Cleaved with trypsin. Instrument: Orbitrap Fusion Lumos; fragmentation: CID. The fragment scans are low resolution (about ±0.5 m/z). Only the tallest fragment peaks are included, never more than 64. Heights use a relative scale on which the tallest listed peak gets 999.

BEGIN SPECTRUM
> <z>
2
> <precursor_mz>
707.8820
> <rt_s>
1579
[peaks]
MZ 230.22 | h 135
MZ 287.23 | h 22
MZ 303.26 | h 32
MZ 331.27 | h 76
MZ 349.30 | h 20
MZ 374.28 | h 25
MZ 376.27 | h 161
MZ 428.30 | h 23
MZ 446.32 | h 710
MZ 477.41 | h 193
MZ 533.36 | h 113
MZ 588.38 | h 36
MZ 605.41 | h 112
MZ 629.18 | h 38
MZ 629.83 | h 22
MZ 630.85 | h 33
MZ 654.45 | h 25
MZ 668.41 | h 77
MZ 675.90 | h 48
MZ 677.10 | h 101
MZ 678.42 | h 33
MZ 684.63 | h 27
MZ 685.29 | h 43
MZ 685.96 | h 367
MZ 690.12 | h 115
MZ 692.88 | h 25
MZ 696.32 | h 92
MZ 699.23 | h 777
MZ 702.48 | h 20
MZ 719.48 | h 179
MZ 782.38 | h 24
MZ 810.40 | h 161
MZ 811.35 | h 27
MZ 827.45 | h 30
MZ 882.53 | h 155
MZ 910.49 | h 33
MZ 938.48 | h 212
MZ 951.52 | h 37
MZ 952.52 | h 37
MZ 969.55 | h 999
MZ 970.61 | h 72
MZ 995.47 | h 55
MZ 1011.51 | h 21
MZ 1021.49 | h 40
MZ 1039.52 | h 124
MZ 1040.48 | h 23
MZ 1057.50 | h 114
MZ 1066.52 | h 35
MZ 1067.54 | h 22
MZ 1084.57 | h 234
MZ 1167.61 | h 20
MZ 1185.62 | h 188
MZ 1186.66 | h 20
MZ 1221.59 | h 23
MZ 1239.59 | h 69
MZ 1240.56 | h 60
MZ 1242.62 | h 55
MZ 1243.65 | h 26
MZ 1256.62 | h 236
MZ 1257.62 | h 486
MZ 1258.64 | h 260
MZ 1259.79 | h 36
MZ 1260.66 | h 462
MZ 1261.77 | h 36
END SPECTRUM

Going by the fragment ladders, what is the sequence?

In neutral form, the 2+ precursor at m/z 707.8820 has a mass of 1413.749 Da.

Starting from water plus a proton (19.018), the y series reads from the C-terminus:
y1 376.27: +357.25 = K(+229.16)
y2 477.41: +101.14 = T
y3 605.41: +128.00 = Q
y4 719.48: +114.07 = N
y5 882.53: +163.05 = Y
y6 969.55: +87.02 = S
y7 1084.57: +115.02 = D
End of the y ladder to MH+: 330.19 = T with the terminal +229.16

Take a proton (1.007) as the start and read the b series from the N-terminus:
b1 331.27: +330.26 = T with the terminal +229.16
b2 446.32: +115.05 = D
b3 533.36: +87.04 = S
b4 696.32: +162.96 = Y
b5 810.40: +114.08 = N
b6 938.48: +128.08 = Q
b7 1039.52: +101.04 = T
Whole peptide (MH+, less water) minus the last b ion: 357.23 = K(+229.16)

For the matched peptide, (+229.16)-TDSYNQTK(+229.16), the calculated mass is 1413.751 Da.

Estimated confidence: 99%
Peaks accounted for: 376.27 (y1) | 477.41 (y2) | 605.41 (y3) | 719.48 (y4) | 882.53 (y5) | 969.55 (y6) | 1084.57 (y7) | 331.27 (b1) | 446.32 (b2) | 533.36 (b3) | 696.32 (b4) | 810.40 (b5) | 938.48 (b6) | 1039.52 (b7) | 588.38 (y3-NH3) | 702.48 (y4-NH3) | 951.52 (y6-H2O) | 1066.52 (y7-H2O) | 428.30 (b2-H2O) | 678.42 (b4-H2O) | 1021.49 (b7-H2O) | 303.26 (a1) | 668.41 (a4) | 782.38 (a5) | 910.49 (a6) | 1011.51 (a7) | 699.23 (p-H2O^2) | 811.35 (b5 M+1) | 970.61 (y6 M+1) | 1040.48 (b7 M+1)